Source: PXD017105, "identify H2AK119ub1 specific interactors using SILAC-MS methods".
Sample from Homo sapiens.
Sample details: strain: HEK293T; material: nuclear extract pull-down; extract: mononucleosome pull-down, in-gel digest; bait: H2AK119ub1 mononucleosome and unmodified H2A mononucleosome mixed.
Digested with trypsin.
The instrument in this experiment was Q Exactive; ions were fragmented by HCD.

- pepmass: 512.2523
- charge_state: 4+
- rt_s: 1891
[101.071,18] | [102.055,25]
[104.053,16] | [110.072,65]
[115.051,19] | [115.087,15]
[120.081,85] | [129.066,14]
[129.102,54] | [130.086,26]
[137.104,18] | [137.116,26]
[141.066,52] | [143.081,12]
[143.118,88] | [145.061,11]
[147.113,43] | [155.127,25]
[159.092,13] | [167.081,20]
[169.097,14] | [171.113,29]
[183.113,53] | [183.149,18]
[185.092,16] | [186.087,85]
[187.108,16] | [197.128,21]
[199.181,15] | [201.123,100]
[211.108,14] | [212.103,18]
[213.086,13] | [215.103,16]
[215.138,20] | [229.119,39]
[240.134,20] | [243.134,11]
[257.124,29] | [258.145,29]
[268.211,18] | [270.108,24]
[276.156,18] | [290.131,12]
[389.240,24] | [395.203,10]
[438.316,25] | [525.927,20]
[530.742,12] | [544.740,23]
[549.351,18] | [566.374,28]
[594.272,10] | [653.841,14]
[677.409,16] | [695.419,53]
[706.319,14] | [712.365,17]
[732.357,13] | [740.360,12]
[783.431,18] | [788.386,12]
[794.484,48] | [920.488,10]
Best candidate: GGAAVDPD[Carbamidomethyl]SGLEHSAHVLEK (0.55); else GGAAVD[Carbamidomethyl]PDSGLEHSAHVLEK (0.10)
Localization is not certain.
Precursor neutral mass: 2044.980 Da
Assignments for the first candidate:
m/z 186.087: b3
m/z 110.072: imm H
m/z 129.102: y1-H2O
m/z 147.113: y1
m/z 257.124: b4
m/z 258.145: y2-H2O
m/z 130.086: y1-NH3
m/z 102.055: imm E
m/z 389.240: y3
m/z 525.927: y14+++
m/z 115.051: b2
m/z 276.156: y2
m/z 783.431: y7
m/z 653.841: y12++
m/z 788.386: y14++
m/z 920.488: y8
m/z 395.203: internal SAHV